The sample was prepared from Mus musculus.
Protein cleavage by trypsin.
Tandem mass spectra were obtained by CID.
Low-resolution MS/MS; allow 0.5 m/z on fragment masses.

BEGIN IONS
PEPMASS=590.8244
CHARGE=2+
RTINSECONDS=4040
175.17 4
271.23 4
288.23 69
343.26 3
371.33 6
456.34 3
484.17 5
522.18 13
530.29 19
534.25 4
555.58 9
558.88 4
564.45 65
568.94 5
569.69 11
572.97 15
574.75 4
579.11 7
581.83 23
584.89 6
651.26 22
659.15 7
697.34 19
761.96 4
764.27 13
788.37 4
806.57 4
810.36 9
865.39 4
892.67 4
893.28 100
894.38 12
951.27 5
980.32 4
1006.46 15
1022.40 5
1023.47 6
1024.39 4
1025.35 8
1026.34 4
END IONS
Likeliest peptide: (tmt)-YEEIELR, probability 0.95
Theoretical neutral mass: 1179.6338 Da
Precursor mass error: +0.3 ppm
Explained intensity: 56%
Bond coverage: 6 of 6
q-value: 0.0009
Source protein: Nicotinamide/nicotinic acid mononucleotide adenylyltransferase 2 (Nmnat2, Q8BNJ3)
Location: 188-194
Organism: Mus musculus
Measured neutral mass: 1179.634 Da
Fragment annotation:
y1: 175.17
y2: 288.23
y4: 530.29
y6: 788.37
b2: 522.18
b3: 651.26
b4: 764.27
b5: 893.28
b6: 1006.46
y2-NH3: 271.23
a5: 865.39
parent-H2O(2+): 581.83
b5+i: 894.38